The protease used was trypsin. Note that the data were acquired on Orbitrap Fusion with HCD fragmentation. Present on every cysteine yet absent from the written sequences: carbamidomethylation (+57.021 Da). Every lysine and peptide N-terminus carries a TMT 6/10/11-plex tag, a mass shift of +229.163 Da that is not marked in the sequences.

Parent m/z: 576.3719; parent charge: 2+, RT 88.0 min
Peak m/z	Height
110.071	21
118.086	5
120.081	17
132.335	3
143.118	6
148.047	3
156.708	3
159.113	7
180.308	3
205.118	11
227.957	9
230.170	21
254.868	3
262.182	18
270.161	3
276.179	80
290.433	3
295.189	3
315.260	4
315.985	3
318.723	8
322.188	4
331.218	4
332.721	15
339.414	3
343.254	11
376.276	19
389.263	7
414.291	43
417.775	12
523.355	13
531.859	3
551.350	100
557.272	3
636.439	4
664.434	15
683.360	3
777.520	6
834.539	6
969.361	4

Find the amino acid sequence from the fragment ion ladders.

Charge 2+ and m/z 576.3719 put the neutral mass of the precursor at 1150.729 Da.

From a start of one proton (1.007), the b ions read from the N-terminal end:
b1 343.254: +342.247 = L/I with the terminal +229.16
b2 414.291: +71.037 = A
b3 551.350: +137.059 = H
b4 664.434: +113.084 = L/I
b5 777.520: +113.086 = L/I
b6 834.539: +57.019 = G
From the last b ion up to MH+ less water: 299.19 = an unread stretch

These steps get as far as LAHLLG[gap 299.19], leaving the gaps open. Mass does not tell L from I, so L stands for either.

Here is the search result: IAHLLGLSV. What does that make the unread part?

299.19 = LSV (calculated 299.185)
Whole peptide: calculated 1150.728 Da, measured 1150.729.

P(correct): 99%
Fragment ions:
immonium H 110.07
y1 118.09
y2 205.12
intact tag 230.17
a1 315.26
internal AHL 322.19
b4++ 332.72
b1 343.25
b5++ 389.26
b2 414.29
b6++ 417.78
a3 523.36
b3 551.35
a4 636.44
b4 664.43
b5 777.52
b6 834.54